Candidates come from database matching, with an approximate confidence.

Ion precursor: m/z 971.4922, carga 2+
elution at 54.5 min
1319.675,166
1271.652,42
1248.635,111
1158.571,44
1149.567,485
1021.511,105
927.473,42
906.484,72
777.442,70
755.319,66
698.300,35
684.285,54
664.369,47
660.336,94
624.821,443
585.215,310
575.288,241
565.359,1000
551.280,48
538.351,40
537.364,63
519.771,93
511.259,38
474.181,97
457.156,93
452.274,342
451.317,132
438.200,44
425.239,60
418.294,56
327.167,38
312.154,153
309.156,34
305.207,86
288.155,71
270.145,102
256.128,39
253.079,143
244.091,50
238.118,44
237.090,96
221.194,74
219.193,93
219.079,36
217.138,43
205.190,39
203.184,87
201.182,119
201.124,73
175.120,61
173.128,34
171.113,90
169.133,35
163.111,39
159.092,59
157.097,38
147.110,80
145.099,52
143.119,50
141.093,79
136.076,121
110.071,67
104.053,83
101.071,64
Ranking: {"(+304.21)-FIPDEDQVAVSSLMS": "high, 99%"}
Monoisotopic mass: 1940.9708 Da; Explained intensity: 43%; Protein: VWFA domain-containing protein (C7M84_015310, A0A423SR26); Neutral mass: 1940.970 Da; Residues whose order the peaks leave open: F1-I2, P3-D4, V10-L13, M14-S15
Ions assigned:
  237.09 y2
  565.36 b2
  777.44 b4
  906.48 b5
  1021.51 b6
  1149.57 b7
  1248.64 b8
  1319.68 b9
  219.08 y2-H2O
  537.36 a2
  270.15 SSL-H2O internal
  288.16 SSL internal
  457.16 PDED internal
  585.22 PDEDQ internal
  684.29 PDEDQV internal
  101.07 imm Q
  104.05 imm M

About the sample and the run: Origin (species): Penaeus vannamei. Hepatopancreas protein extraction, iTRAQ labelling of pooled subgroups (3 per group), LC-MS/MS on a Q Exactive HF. Sample details: material: hepatopancreas; treatment: white spot syndrome virus infection; time: 12 h post infection. Digest: trypsin. The instrument was Q Exactive HF.